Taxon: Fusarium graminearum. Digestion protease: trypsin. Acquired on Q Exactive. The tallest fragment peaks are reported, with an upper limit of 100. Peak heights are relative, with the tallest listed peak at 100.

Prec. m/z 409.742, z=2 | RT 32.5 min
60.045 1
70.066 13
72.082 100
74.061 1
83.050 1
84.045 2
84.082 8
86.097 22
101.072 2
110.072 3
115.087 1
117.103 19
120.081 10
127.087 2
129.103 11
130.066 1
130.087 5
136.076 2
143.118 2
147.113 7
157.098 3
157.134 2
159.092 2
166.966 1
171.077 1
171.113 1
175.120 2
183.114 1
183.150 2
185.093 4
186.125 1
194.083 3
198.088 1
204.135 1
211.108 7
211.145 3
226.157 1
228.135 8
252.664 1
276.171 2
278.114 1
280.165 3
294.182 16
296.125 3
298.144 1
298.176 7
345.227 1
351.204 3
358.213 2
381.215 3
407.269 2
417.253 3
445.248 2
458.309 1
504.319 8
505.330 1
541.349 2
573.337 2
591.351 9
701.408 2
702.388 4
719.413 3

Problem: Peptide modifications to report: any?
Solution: No, nothing to report.

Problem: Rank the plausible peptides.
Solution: VQSPLFK
Assignment confidence: 0.99
Could also be: nothing close

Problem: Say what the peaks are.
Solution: 60.045: imm S, 70.066: imm P, 72.082: imm V, 84.045: imm Q-NH3, 84.082: imm K-NH3, 86.097: imm L/I, 101.072: imm Q, 120.081: imm F, 129.103: y1-H2O, 130.087: y1-NH3, 147.113: y1, 157.098: internal-SP-CO, 183.150: internal-PL-CO, 185.093: internal-SP, 211.108: b2-NH3, 211.145: internal-PL, 228.135: b2, 252.664: y4²⁺, 276.171: y2-H2O, 280.165: internal-SPL-H2O, 294.182: y2, 298.144: b3-NH3, 298.176: internal-SPL, 351.204: y6-H2O²⁺, 358.213: internal-PLF, 407.269: y3, 445.248: internal-SPLF, 504.319: y4, 573.337: y5-H2O, 591.351: y5, 702.388: y6-NH3, 719.413: y6

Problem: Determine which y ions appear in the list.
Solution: y1, y2, y3, y4, y5 and y6.

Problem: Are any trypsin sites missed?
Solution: None present.

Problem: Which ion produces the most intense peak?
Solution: Ion: imm V. m/z: 72.082. Corresponds to the immonium ion of valine.